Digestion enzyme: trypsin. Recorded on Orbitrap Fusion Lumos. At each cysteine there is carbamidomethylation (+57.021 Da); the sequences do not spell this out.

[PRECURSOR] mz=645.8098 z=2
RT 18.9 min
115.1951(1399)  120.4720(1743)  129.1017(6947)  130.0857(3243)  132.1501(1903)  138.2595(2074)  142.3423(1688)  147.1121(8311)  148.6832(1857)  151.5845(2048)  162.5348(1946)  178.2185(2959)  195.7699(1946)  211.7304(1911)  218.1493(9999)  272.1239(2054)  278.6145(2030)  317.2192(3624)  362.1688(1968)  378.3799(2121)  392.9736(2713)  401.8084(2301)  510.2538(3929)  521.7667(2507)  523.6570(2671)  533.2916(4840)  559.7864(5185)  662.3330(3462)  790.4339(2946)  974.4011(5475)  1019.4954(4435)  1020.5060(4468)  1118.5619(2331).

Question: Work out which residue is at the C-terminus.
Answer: That is lysine (K).

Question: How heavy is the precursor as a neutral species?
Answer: The m/z less the proton mass (1.00728), all multiplied by 2, is 1289.605 Da.

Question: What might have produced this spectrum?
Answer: GDVNDKESEVAK (confident, 99%)

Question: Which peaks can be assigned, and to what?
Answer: y2 218.15; y1 147.11; y1-H2O 129.10; b9 974.40; y10(2+) 559.79; y5 533.29; y9 M+1 1020.51; y9 1019.50; y9(2+) 510.25; y3 317.22; y6 662.33; y1-NH3 130.09; y7 790.43; y10 1118.56; b3 272.12